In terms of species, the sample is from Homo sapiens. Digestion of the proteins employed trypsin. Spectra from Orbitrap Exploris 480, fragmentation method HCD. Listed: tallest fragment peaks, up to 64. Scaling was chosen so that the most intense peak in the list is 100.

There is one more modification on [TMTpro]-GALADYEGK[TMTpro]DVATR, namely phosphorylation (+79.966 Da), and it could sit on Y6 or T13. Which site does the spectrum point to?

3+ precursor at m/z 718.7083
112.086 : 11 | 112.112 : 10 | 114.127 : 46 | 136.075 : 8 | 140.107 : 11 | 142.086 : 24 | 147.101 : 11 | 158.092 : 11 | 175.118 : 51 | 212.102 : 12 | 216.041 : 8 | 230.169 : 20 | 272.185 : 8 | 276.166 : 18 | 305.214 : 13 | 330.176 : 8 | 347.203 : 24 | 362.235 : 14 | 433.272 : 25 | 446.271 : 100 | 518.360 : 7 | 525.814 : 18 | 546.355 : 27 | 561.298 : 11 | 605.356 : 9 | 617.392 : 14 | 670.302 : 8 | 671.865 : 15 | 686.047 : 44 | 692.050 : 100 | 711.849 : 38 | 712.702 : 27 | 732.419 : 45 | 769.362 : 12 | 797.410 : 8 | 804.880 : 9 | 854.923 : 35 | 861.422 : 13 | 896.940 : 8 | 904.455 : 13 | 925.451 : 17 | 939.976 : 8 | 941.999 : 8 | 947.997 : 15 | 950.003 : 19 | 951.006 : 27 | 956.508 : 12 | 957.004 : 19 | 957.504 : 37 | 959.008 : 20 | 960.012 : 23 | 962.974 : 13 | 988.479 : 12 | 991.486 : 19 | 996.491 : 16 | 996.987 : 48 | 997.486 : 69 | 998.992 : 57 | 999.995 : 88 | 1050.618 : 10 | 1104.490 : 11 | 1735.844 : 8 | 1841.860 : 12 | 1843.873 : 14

Result: site Y6, [TMTpro]-GALADY[Phospho]EGK[TMTpro]DVATR. Fits Y6, not T13: y3 at 347.203, y4 at 446.271 and b10++ at 854.923.

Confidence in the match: 99%
Peak labels:
446.271 y4
175.118 y1
732.419 b5
686.047 parent-H3PO4+++
711.849 y9++
854.923 b10++
712.702 parent-H2O+++
546.355 b3
433.272 b2
347.203 y3
525.814 y7++
276.166 y2
362.235 b1
617.392 b4
904.455 b11++
305.214 tag ion
861.422 y12++
769.362 y10++
158.092 y1-NH3
1104.490 b7
561.298 y5
112.086 immonium R-NH3
1050.618 y7
804.880 y11++
605.356 int(GK[TMTpro]D)
797.410 b9++
216.041 immonium Y(ph)
330.176 y3-NH3
136.075 immonium Y
939.976 b12++
896.940 y13++
518.360 a3